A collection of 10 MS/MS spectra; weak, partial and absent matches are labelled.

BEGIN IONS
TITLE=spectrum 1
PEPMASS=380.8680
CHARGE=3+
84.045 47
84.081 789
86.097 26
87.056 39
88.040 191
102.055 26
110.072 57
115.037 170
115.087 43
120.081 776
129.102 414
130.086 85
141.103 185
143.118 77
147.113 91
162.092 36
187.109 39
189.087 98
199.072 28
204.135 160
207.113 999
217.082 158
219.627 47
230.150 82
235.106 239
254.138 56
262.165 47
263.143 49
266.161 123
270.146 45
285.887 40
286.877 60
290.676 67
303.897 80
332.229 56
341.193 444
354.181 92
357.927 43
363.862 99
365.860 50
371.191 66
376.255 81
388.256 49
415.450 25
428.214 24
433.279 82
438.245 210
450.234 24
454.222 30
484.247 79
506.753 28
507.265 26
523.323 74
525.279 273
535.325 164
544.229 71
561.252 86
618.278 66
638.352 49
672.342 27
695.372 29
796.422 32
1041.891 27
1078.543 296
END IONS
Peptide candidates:
* KSETD[Carbamidomethyl]FTKK	40%
* KSETDFTK[Carbamidomethyl]K	20%
* KSETDFTKK[Carbamidomethyl]	10%
* something unlisted	30%
Ion assignments (best match):
147.113	y1
376.255	y3
523.323	y4
262.165	y4²⁺
695.372	y5
796.422	y6
506.753	y8²⁺
618.278	b5
129.102	y1-H2O
130.086	y1-NH3
428.214	b4-H2O
84.045	immonium E-H2O
84.081	immonium K-NH3
102.055	immonium E
120.081	immonium F

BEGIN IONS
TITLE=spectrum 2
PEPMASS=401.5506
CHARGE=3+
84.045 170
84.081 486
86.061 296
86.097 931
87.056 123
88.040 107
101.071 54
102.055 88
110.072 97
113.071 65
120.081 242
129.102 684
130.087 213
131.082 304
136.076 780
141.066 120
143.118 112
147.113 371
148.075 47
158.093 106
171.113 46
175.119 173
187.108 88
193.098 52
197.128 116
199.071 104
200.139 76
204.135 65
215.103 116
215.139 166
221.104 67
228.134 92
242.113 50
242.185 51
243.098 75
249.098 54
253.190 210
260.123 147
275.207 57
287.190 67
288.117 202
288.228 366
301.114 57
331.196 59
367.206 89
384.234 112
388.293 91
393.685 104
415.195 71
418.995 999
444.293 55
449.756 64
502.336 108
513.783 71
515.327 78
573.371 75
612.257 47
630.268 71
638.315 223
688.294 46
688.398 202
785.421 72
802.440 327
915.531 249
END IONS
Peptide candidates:
* TE[Carbamidomethyl]INDANLKK	50%
* [Carbamidomethyl]-TEINDANLKK	25%
* something unlisted	25%
Ion assignments (best match):
147.113	y1
275.207	y2
388.293	y3
502.336	y4
573.371	y5
287.190	y5²⁺
688.398	y6
802.440	y7
915.531	y8
288.117	b2
630.268	b5
129.102	y1-H2O
130.087	y1-NH3
785.421	y7-NH3
449.756	y8-NH3²⁺
612.257	b5-H2O
260.123	a2
301.114	int NDA
84.081	immonium K-NH3
86.097	immonium L/I
87.056	immonium N
88.040	immonium D

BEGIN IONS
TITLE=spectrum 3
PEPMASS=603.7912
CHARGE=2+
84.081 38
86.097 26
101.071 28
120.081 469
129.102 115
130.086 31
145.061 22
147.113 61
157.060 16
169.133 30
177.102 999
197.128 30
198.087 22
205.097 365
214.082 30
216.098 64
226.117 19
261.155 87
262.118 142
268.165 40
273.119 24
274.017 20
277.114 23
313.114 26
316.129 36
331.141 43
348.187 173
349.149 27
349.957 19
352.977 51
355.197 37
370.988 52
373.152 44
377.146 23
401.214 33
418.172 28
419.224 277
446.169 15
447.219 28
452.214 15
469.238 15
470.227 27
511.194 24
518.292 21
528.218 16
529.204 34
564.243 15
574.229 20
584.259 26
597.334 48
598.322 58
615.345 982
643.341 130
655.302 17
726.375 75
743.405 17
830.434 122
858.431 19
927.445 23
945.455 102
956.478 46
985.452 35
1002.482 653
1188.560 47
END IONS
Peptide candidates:
* GFGSS[Formyl]QPVASNK	60%
* GFGS[Formyl]SQPVASNK	30%
Ion assignments (best match):
147.113	y1
261.155	y2
348.187	y3
419.224	y4
518.292	y5
615.345	y6
743.405	y7
858.431	y8
945.455	y9
1002.482	y10
205.097	b2
262.118	b3
349.149	b4
129.102	y1-H2O
130.086	y1-NH3
401.214	y4-H2O
597.334	y6-H2O
598.322	y6-NH3
726.375	y7-NH3
927.445	y9-H2O
985.452	y10-NH3
331.141	b4-H2O
446.169	b5-H2O
574.229	b6-H2O
177.102	a2
145.061	int GS
169.133	int PV-CO
197.128	int PV
226.117	int QP
268.165	int PVA
273.119	int ASN
355.197	int PVAS
469.238	int PVASN
84.081	immonium K-NH3
101.071	immonium Q
120.081	immonium F

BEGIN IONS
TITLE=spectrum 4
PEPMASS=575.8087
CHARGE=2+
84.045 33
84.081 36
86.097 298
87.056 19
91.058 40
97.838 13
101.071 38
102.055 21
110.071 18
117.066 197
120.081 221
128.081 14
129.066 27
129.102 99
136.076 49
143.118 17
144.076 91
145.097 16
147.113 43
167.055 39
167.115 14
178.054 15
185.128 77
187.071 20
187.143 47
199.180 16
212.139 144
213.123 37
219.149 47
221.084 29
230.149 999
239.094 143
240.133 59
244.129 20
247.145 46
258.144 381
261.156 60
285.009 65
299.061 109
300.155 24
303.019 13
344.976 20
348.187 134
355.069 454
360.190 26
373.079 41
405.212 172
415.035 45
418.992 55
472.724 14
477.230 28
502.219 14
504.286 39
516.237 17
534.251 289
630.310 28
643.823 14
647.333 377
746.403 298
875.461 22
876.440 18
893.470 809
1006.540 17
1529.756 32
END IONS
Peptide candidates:
* [Carbamidomethyl]-SLFVLGESNK	65%
* something unlisted	35%
Ion assignments:
147.113	y1
261.156	y2
348.187	y3
477.230	y4
534.251	y5
647.333	y6
746.403	y7
893.470	y8
258.144	b2
405.212	b3
504.286	b4
129.102	y1-H2O
244.129	y2-NH3
516.237	y5-H2O
630.310	y6-NH3
875.461	y8-H2O
876.440	y8-NH3
240.133	b2-H2O
117.066	a1
230.149	a2
187.071	int GE
219.149	int FV-CO
247.145	int FV
300.155	int LGE
84.045	immonium E-H2O
84.081	immonium K-NH3
86.097	immonium L/I
87.056	immonium N
102.055	immonium E
120.081	immonium F

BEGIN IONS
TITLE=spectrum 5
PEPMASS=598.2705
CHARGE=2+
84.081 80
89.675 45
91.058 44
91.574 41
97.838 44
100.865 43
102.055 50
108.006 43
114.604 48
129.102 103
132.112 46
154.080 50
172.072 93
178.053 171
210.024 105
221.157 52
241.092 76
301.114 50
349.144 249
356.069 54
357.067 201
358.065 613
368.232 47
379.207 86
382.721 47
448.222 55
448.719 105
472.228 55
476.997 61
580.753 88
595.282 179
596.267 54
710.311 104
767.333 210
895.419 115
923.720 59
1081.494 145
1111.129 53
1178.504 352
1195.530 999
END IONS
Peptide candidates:
* NGEKD[Carbamidomethyl]SEFGR	70%
* something unlisted	30%
Ion assignments:
379.207	y3
595.282	y5
767.333	y6
895.419	y7
448.222	y7²⁺
1081.494	y9
172.072	b2
301.114	b3
1195.530	parent
84.081	immonium K-NH3
102.055	immonium E

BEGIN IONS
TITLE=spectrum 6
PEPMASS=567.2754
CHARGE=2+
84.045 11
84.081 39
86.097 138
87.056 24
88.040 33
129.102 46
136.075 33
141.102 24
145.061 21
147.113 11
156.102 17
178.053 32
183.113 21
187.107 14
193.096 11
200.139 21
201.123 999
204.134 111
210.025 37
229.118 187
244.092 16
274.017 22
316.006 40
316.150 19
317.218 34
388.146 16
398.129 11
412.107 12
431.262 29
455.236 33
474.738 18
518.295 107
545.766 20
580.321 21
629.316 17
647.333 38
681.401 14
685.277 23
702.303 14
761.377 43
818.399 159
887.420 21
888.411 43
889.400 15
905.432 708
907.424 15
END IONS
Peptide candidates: unassigned

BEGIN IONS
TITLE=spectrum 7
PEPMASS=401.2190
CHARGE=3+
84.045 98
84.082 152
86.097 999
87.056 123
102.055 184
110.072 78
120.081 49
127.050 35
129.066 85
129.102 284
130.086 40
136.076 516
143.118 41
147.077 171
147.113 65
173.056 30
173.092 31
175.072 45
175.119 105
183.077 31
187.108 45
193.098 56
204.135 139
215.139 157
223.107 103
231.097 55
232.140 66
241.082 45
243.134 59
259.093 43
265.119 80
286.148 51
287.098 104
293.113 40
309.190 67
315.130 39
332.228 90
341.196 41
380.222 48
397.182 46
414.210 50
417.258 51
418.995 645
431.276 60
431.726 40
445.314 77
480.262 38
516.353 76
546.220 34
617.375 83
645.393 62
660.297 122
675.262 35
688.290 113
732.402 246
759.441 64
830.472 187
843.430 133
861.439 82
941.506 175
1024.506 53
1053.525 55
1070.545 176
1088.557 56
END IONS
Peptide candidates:
* IEEANEALK[Carbamidomethyl]K	70%
* something unlisted	30%
Ion assignments:
147.113	y1
332.228	y2
445.314	y3
516.353	y4
645.393	y5
759.441	y6
380.222	y6²⁺
830.472	y7
480.262	y8²⁺
1088.557	y9
243.134	b2
129.102	y1-H2O
130.086	y1-NH3
941.506	y8-H2O
1070.545	y9-H2O
215.139	a2
315.130	int EAN
84.045	immonium E-H2O
84.082	immonium K-NH3
86.097	immonium L/I
87.056	immonium N
102.055	immonium E

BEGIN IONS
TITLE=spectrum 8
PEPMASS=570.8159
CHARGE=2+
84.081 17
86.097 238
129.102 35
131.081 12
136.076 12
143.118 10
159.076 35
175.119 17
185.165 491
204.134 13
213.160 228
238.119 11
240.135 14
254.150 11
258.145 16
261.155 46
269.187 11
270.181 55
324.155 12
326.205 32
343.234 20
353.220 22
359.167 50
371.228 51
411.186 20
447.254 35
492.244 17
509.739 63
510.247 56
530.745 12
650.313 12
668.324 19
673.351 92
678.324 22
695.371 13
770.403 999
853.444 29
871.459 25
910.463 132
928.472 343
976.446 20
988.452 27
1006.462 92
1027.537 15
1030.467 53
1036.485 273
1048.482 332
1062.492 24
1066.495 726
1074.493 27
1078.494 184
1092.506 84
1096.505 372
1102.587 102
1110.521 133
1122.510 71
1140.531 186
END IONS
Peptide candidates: no peptide assigned

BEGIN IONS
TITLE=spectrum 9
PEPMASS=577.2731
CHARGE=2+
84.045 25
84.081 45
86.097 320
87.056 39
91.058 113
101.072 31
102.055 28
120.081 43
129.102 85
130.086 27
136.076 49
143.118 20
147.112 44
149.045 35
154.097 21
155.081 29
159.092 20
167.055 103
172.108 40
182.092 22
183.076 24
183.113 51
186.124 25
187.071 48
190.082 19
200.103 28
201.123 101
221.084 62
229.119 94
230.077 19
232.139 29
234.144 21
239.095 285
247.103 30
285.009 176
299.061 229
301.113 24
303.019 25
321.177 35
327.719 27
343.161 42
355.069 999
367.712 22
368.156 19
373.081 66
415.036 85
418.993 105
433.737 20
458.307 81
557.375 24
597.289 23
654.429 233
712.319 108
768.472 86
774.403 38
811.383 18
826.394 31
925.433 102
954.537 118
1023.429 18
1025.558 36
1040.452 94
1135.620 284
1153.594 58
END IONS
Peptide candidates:
* IDNVS[Formyl]FESSK	90%
Chemical formula: C49H76N12O20 | Matched intensity: 25% | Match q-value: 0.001
Ion assignments:
147.112	y1
234.144	y2
321.177	y3
597.289	y5
712.319	y6
811.383	y7
925.433	y8
1040.452	y9
229.119	b2
343.161	b3
129.102	y1-H2O
130.086	y1-NH3
1023.429	y9-NH3
201.123	a2
84.045	immonium E-H2O
84.081	immonium K-NH3
86.097	immonium L/I
87.056	immonium N
102.055	immonium E
120.081	immonium F

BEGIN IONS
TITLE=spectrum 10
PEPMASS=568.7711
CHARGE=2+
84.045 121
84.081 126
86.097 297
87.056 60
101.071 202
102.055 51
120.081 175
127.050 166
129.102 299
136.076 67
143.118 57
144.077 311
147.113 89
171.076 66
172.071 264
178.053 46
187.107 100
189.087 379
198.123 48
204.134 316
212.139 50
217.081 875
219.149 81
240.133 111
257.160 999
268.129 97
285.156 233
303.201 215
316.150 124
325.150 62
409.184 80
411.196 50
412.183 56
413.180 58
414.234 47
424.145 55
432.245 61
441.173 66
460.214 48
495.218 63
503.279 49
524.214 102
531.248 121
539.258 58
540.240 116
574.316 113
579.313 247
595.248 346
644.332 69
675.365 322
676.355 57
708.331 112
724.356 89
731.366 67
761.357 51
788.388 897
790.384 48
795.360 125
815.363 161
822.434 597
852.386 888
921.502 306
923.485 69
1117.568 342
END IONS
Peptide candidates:
* [Carbamidomethyl]-NLGSIADM[Oxidation]SR	70%
* something unlisted	30%
Ion assignments:
409.184	y3
524.214	y4
595.248	y5
708.331	y6
795.360	y7
852.386	y8
172.071	b1
285.156	b2
460.214	y4-CH4SO
531.248	y5-CH4SO
644.332	y6-CH4SO
731.366	y7-CH4SO
788.388	y8-CH4SO
268.129	b2-NH3
325.150	b3-NH3
411.196	b4-H2O
412.183	b4-NH3
144.077	a1
257.160	a2
86.097	immonium L/I
87.056	immonium N

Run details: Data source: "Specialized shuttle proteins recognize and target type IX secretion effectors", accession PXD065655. The sample material stems from Flavobacterium johnsoniae. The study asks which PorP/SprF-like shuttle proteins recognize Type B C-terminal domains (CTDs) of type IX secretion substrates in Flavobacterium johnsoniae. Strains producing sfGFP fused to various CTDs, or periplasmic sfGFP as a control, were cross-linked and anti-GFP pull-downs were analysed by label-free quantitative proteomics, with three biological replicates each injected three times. Protease: trypsin. What were the spectra measured on? Q Exactive Plus. Fragment peaks have been charge-reduced to 1+ wherever their charge could be determined.